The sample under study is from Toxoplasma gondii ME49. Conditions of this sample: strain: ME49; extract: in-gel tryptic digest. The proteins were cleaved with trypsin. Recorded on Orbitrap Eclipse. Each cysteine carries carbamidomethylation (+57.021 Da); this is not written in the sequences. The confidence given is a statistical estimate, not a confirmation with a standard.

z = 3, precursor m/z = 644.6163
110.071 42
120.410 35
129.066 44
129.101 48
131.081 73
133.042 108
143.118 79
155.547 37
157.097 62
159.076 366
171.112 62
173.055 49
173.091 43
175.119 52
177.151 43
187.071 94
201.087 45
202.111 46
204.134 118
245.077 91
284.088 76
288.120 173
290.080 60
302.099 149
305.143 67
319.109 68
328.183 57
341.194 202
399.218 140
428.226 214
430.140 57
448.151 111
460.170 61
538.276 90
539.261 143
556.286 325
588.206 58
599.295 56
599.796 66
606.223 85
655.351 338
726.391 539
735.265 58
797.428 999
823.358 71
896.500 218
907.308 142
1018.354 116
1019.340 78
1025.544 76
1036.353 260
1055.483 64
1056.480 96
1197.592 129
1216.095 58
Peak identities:
m/z 110.071: imm. H
m/z 129.101: y1-H2O
m/z 131.081: a2
m/z 133.042: imm. C(cam)
m/z 143.118: int VA-CO
m/z 159.076: b2
m/z 171.112: int VA
m/z 173.055: int GD
m/z 173.091: int AE-CO
m/z 187.071: int GE
m/z 201.087: int AE
m/z 204.134: y2
m/z 245.077: int DE
m/z 284.088: int EGD-H2O
m/z 288.120: b3
m/z 290.080: int EC
m/z 302.099: int EGD
m/z 319.109: int CSA
m/z 328.183: y6²⁺
m/z 341.194: y3
m/z 399.218: y8²⁺
m/z 428.226: y4
m/z 430.140: b4-H2O
m/z 448.151: b4
m/z 538.276: y5-H2O
m/z 539.261: y5-NH3
m/z 556.286: y5
m/z 588.206: b6-H2O
m/z 599.295: y12²⁺
m/z 599.796: y12²⁺ M+1
m/z 606.223: b6
m/z 655.351: y6
m/z 726.391: y7
m/z 735.265: b7
m/z 797.428: y8
m/z 896.500: y9
m/z 907.308: b9
m/z 1018.354: b10-H2O
m/z 1025.544: y10
m/z 1036.353: b10
m/z 1197.592: y12
Interpretation: TGECSAEGDEVAAVQSHGK, 99%
Mods: only the fixed ones; Elemental formula: C76H122N24O33S; Theoretical neutral mass: 1930.8327 Da; Precursor mass error: -2.9 ppm; Bonds covered: 14 of 18; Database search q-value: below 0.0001; Observed mass: 1930.827 Da